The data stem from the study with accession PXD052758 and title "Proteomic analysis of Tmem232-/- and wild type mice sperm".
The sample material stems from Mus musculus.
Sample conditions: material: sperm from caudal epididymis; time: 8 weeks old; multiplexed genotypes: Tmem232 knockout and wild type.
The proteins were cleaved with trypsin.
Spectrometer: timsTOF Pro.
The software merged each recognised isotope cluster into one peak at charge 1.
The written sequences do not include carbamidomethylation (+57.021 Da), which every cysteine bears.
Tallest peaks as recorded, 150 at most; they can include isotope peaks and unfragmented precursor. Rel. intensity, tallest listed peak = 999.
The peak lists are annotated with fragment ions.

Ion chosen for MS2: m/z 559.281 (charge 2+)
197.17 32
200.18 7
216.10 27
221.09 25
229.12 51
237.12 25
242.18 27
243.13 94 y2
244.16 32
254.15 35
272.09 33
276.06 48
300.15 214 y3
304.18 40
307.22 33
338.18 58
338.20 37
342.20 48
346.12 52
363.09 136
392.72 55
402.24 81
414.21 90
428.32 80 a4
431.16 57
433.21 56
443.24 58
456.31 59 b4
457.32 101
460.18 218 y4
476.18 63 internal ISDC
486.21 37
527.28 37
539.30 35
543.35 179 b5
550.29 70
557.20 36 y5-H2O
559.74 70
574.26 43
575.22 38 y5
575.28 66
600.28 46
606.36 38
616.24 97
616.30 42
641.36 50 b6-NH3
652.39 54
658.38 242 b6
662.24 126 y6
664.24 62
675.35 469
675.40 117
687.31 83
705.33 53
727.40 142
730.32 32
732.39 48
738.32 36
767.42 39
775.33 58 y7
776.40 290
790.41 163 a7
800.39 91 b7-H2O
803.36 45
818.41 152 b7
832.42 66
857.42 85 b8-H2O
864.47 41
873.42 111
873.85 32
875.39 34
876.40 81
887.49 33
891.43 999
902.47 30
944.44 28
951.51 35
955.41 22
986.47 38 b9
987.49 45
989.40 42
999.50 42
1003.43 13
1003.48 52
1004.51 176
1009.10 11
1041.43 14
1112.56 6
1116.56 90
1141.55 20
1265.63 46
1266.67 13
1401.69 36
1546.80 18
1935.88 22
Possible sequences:
* KITISDCGQ[-17.0265]L	65%
Precursor neutral mass: 1116.547 Da